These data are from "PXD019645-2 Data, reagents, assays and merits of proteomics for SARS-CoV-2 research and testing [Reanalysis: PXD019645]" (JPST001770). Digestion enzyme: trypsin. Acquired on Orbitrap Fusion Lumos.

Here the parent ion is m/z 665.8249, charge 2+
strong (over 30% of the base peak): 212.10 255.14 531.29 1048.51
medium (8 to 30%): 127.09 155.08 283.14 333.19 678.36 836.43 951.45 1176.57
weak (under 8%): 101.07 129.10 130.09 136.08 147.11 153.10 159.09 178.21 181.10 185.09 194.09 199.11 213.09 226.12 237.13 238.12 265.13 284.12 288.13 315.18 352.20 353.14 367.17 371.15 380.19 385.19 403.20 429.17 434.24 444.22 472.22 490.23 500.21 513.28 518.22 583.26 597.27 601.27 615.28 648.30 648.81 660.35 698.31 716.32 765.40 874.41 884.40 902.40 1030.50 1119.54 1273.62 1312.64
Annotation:
ion	m/z
y9	1048.51
a4	255.14
y4	531.29
b3	212.10
b4	283.14
y7	836.43
b2	155.08
y8	951.45
a2	127.09
y2	333.19
y5	678.36
y11	1176.57
y6	765.40
y9-H2O	1030.50
PT-H2O internal	181.10
y4-H2O	513.28
PGA internal	226.12
immonium W	159.09
PD internal	213.09
PDASF internal	518.22
y1	147.11
PTW-H2O internal	367.17
y3	434.24
y1-H2O	129.10
PTW internal	385.19
b4-H2O	265.13
b3-H2O	194.09
PD-CO internal	185.09
y10	1119.54
PDAS internal	371.15
y1-NH3	130.09
y12	1273.62
PT internal	199.11
a5	352.20
y5-H2O	660.35
y2-H2O	315.18
TW internal	288.13
b5	380.19
PDASFP internal	615.28
Putative peptide: GPGAPDASFPTWK
Posterior probability: 99%
Chemical formula: C62H87N15O18
Calculated mass: 1329.6354 Da
Share of listed intensity explained: 88%
Cleavages seen: 12 of 12
Precursor neutral mass: 1329.635 Da